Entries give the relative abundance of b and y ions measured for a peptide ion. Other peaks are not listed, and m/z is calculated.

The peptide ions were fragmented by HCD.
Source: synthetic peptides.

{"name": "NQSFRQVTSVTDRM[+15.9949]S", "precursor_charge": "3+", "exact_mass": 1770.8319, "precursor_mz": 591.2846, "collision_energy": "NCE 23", "mz": [106.050, 243.109, 253.085, 313.134, 330.141, 362.668, 381.188, 406.184, 409.186, 430.722, 456.708, 481.246, 506.242, 524.213, 524.762, 574.296, 624.820, 625.261, 633.310, 648.322, 721.856, 724.329, 760.384, 761.369, 765.372, 811.361, 829.402, 833.902, 860.437, 912.409, 961.485, 1048.517, 1147.585], "intensity": [2, 33, 1, 6, 3, 5, 12, 7, 3, 23, 9, 27, 1, 14, 11, 9, 8, 62, 2, 7, 14, 15, 2, 6, 100, 35, 2, 2, 9, 27, 4, 3, 1], "annotation": ["y1+", "b2+", "y2+", "y5++", "b3+", "y6++", "b6++", "y7++", "y3+", "b7++", "y8++", "b8++", "y9++", "y4+", "b9++", "b10++", "b11++", "y5+", "b5+", "y11++", "y12++", "y6+", "b13++", "b6+", "y13++", "y7+", "y14++", "b14++", "b7+", "y8+", "b8+", "b9+", "b10+"]}

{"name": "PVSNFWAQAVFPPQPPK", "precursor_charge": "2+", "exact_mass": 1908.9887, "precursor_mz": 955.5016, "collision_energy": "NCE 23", "mz": [284.160, 341.218, 398.203, 545.272, 663.382, 731.351, 802.388, 810.451, 857.441, 909.519, 930.447, 980.556, 1001.484, 1100.552, 1108.615, 1179.652, 1247.621, 1365.731, 1569.785], "intensity": [2, 83, 2, 11, 100, 12, 14, 37, 2, 15, 12, 19, 12, 30, 16, 20, 52, 13, 23], "annotation": ["b3+", "y3+", "b4+", "b5+", "y6+", "b6+", "b7+", "y7+", "y15++", "y8+", "b8+", "y9+", "b9+", "b10+", "y10+", "y11+", "b11+", "y12+", "b14+"]}

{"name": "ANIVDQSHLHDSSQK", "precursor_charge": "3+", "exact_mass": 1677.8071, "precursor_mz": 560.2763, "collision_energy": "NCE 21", "mz": [147.113, 186.087, 275.171, 299.171, 351.164, 398.240, 407.706, 449.235, 476.236, 513.267, 519.752, 558.283, 564.262, 583.781, 615.797, 641.295, 690.829, 701.321, 747.371, 766.858, 804.392, 814.405, 951.464, 1038.496], "intensity": [1, 41, 1, 20, 1, 4, 1, 2, 1, 1, 3, 1, 1, 7, 1, 61, 100, 1, 50, 1, 3, 1, 1, 1], "annotation": ["y1+", "b2+", "y2+", "b3+", "y6++", "b4+", "y7++", "y4+", "y8++", "b5+", "y9++", "b10++", "y5+", "y10++", "b11++", "y11++", "y12++", "y6+", "y13++", "b14++", "y14++", "y7+", "y8+", "y9+"]}

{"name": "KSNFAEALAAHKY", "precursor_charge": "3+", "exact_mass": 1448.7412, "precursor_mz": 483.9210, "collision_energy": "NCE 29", "mz": [182.081, 216.134, 224.121, 239.126, 259.640, 274.645, 295.158, 310.176, 330.177, 339.166, 351.700, 374.685, 387.219, 431.227, 447.235, 451.740, 466.745, 477.246, 487.259, 502.264, 518.272, 548.283, 560.793, 570.793, 589.309, 617.814, 634.841, 661.330, 677.325, 702.393, 748.362, 773.430, 861.446, 902.473, 932.484, 973.510, 1003.521, 1120.579, 1140.580], "intensity": [24, 4, 7, 2, 18, 21, 53, 52, 11, 23, 47, 21, 28, 5, 46, 6, 2, 35, 4, 1, 50, 31, 4, 2, 100, 4, 9, 17, 50, 30, 70, 21, 14, 10, 3, 5, 3, 1, 1], "annotation": ["y1+", "b2+", "y3++", "b4++", "y4++", "b5++", "y5++", "y2+", "b3+", "b6++", "y6++", "b7++", "y7++", "b8++", "y3+", "y8++", "b9++", "b4+", "y9++", "b10++", "y4+", "b5+", "y10++", "b11++", "y5+", "y11++", "b12++", "y12++", "b6+", "y6+", "b7+", "y7+", "b8+", "y8+", "b9+", "y9+", "b10+", "y10+", "b11+"]}

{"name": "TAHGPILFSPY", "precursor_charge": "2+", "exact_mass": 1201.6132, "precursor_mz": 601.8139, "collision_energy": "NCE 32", "mz": [173.092, 182.081, 279.134, 310.151, 345.700, 366.166, 367.172, 419.235, 462.751, 464.225, 511.277, 513.234, 577.309, 690.393, 837.462, 924.494], "intensity": [1, 6, 100, 7, 1, 14, 9, 1, 1, 1, 1, 1, 11, 15, 11, 13], "annotation": ["b2+", "y1+", "y2+", "b3+", "b7++", "y3+", "b4+", "b8++", "b9++", "b5+", "b10++", "y4+", "b6+", "b7+", "b8+", "b9+"]}

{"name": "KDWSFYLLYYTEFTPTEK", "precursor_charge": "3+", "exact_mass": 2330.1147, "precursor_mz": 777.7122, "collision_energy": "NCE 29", "mz": [147.113, 474.256, 527.274, 575.304, 664.309, 722.372, 740.861, 827.372, 851.415, 940.456, 952.462, 1053.540, 1115.526, 1216.604, 1278.589], "intensity": [29, 81, 12, 37, 22, 85, 18, 34, 58, 69, 95, 100, 54, 49, 26], "annotation": ["y1+", "y4+", "b8++", "y5+", "b5+", "y6+", "b11++", "b6+", "y7+", "b7+", "y8+", "b8+", "y9+", "b9+", "y10+"]}

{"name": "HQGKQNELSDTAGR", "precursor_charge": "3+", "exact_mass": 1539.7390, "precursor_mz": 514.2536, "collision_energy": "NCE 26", "mz": [175.119, 232.140, 266.125, 290.154, 303.178, 303.646, 323.146, 347.175, 360.188, 404.225, 411.696, 468.238, 481.731, 511.754, 519.252, 545.760, 569.268, 579.300, 606.284, 609.807, 619.792, 638.318, 655.310, 693.343, 702.347, 719.368, 822.385, 848.411, 962.454, 1090.512], "intensity": [2, 3, 19, 1, 6, 1, 4, 5, 2, 24, 23, 31, 1, 8, 27, 2, 13, 3, 100, 1, 2, 37, 1, 14, 29, 38, 2, 7, 6, 1], "annotation": ["y1+", "y2+", "b2+", "b5++", "y3+", "y6++", "b3+", "b6++", "y7++", "y4+", "b7++", "b8++", "y9++", "b9++", "y5+", "y10++", "b10++", "b5+", "y6+", "y11++", "b11++", "y12++", "b12++", "b6+", "y13++", "y7+", "b7+", "y8+", "y9+", "y10+"]}

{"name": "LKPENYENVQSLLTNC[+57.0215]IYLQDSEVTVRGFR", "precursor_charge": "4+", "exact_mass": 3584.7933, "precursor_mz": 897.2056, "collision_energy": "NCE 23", "mz": [175.119, 242.186, 494.740, 525.788, 544.275, 583.302, 608.304, 647.331, 651.820, 686.674, 703.873, 708.362, 762.063, 764.904, 785.405, 815.428, 833.760, 841.947, 872.449, 874.430, 921.962, 952.465, 978.983, 988.473, 1009.007, 1029.507, 1050.569, 1086.049, 1087.542, 1115.545, 1142.591, 1165.596, 1186.107, 1215.600, 1250.137, 1299.671, 1302.632, 1415.717, 1528.801], "intensity": [7, 17, 3, 7, 8, 3, 8, 11, 13, 4, 11, 5, 3, 5, 48, 3, 5, 26, 2, 4, 36, 5, 60, 18, 3, 100, 5, 70, 44, 8, 16, 3, 45, 8, 20, 4, 5, 6, 3], "annotation": ["y1+", "b2+", "b8++", "y9++", "b9++", "y10++", "b10++", "y11++", "b11++", "y17+++", "y12++", "b12++", "y19+++", "b13++", "y13++", "b14++", "y21+++", "y14++", "b15++", "b7+", "y15++", "b16++", "y16++", "b8+", "b17++", "y17++", "y9+", "y18++", "b9+", "y28+++", "y19++", "y10+", "y20++", "b10+", "y21++", "y22++", "b11+", "b12+", "b13+"]}

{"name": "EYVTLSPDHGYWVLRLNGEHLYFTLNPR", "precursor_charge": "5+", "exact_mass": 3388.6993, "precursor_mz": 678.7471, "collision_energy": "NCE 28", "mz": [175.119, 272.172, 293.113, 386.215, 499.299, 580.814, 600.346, 693.345, 747.415, 783.415, 829.101, 867.443, 899.794, 910.478, 928.805, 966.500, 1000.182, 1023.562, 1064.576, 1174.619], "intensity": [6, 6, 44, 12, 18, 5, 45, 8, 89, 20, 28, 21, 60, 100, 51, 15, 7, 15, 8, 11], "annotation": ["y1+", "y2+", "b2+", "y3+", "y4+", "y9++", "y5+", "b6+", "y6+", "y19+++", "y20+++", "y21+++", "y22+++", "y7+", "y23+++", "y24+++", "y25+++", "y8+", "y17++", "y19++"]}

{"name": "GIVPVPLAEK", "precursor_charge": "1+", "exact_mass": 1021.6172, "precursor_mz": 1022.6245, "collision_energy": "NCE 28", "mz": [270.181, 347.193, 367.234, 557.329, 676.439, 747.476, 753.451, 852.519, 876.519], "intensity": [5, 6, 11, 100, 3, 4, 66, 6, 3], "annotation": ["b3+", "y3+", "b4+", "y5+", "b7+", "b8+", "y7+", "y8+", "b9+"]}

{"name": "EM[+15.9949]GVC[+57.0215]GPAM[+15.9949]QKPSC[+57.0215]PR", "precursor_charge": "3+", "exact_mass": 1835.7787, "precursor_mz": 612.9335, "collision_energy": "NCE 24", "mz": [277.085, 308.647, 334.107, 372.695, 433.175, 436.724, 510.242, 519.234, 545.760, 593.206, 594.287, 616.287, 622.797, 702.813, 703.299, 752.347, 780.858, 854.375, 872.441], "intensity": [5, 1, 1, 1, 3, 1, 3, 1, 1, 1, 12, 8, 57, 100, 59, 4, 38, 1, 1], "annotation": ["b2+", "y5++", "b3+", "y6++", "b4+", "y7++", "y8++", "y4+", "y9++", "b5+", "y10++", "y5+", "y11++", "y12++", "b13++", "y13++", "y14++", "y15++", "y7+"]}

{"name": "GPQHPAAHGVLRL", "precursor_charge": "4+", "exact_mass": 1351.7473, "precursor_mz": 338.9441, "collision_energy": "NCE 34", "mz": [132.102, 155.081, 283.140, 288.203, 311.859, 347.722, 357.545, 383.240, 398.696, 401.287, 418.759, 420.199, 467.285, 500.355, 533.283, 557.377, 694.436, 765.473, 836.510, 933.563], "intensity": [8, 10, 2, 31, 5, 54, 1, 12, 4, 52, 18, 2, 29, 18, 3, 100, 21, 17, 15, 12], "annotation": ["y1+", "b2+", "b3+", "y2+", "y9+++", "y6++", "y10+++", "y7++", "b8++", "y3+", "y8++", "b4+", "y9++", "y4+", "b11++", "y5+", "y6+", "y7+", "y8+", "y9+"]}